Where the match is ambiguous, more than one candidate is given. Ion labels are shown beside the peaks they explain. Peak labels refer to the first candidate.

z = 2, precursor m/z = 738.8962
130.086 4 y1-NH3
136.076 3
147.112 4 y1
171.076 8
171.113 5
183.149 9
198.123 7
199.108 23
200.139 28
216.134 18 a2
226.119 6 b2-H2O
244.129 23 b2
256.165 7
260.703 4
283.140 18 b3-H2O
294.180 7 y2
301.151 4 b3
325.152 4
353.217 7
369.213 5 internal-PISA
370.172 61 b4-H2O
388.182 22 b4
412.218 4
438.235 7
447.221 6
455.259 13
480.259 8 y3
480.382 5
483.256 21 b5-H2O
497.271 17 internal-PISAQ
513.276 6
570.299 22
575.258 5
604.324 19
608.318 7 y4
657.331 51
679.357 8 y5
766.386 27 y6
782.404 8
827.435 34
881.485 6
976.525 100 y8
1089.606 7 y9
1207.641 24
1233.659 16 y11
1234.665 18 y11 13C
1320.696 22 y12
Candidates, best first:
1. (cam)-VSGSLPISAQWFK	probable
Modified residues: carbamidomethylation on the N-terminus
Elemental formula: C69H105N17O19
Calculated mass: 1475.7773 Da
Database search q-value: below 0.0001
From protein: Titin (Ttn, A2ASS6)
Protein positions: 6148-6160
Species: Mus musculus

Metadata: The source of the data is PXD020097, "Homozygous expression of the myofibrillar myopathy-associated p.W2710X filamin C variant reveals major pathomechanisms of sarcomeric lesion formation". The analysed material came from Mus musculus. Laser microdissection of type I and II soleus fiber sarcoplasm; formic acid lysis, reduction/alkylation, tryptic digestion; ~200 ng peptides on UltiMate 3000 nano LC coupled to Q Exactive, label-free DDA; Mascot search, spectral counting. Recorded for this sample: material: soleus muscle fiber sarcoplasm, laser-microdissected; extract: tryptic digest. The sample was digested using trypsin. The experiment used Q Exactive as its mass spectrometer.